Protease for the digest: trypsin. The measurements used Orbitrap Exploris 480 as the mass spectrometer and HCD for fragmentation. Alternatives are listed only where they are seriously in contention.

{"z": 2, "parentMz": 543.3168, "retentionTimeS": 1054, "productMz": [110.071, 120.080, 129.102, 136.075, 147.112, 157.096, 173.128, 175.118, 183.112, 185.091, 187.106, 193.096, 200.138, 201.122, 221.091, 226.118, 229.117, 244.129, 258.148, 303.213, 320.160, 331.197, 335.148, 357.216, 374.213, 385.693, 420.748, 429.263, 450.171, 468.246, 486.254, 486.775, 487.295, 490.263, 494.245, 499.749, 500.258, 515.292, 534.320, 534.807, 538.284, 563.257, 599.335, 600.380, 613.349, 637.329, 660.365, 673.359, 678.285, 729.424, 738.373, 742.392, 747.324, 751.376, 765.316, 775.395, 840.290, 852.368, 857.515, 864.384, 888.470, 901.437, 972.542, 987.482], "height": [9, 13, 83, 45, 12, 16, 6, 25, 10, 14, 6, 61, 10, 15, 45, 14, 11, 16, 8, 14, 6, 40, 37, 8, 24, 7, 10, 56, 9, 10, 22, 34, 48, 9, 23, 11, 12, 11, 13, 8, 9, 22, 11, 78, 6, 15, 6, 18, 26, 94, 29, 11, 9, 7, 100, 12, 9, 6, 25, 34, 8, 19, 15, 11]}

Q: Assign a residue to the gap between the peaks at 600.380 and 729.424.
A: The match is glutamate (E): gap 129.044, residue mass 129.043.

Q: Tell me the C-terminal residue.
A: Arginine, written R.

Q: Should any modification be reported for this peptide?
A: No, none.

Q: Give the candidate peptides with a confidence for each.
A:
* LDKELLAQR: very high

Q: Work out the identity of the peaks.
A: 175.118 is y1, 374.213 is y3, 487.295 is y4, 600.380 is y5, 729.424 is y6, 857.515 is y7, 429.263 is y7²⁺, 972.542 is y8, 486.775 is y8²⁺, 229.117 is b2, 486.254 is b4, 599.335 is b5, 420.748 is y7-NH3²⁺, 468.246 is b4-H2O, 201.122 is a2, 534.807 is precursor-NH3²⁺
Probable second peptide in the scan: GYVSDIDC(+57.02)R/2 at m/z 542.74, with 221.091 is b2, 320.160 is b3, 335.148 is y2, 450.171 is y3, 563.257 is y4, 678.285 is y5, 765.316 is y6, 864.384 is y7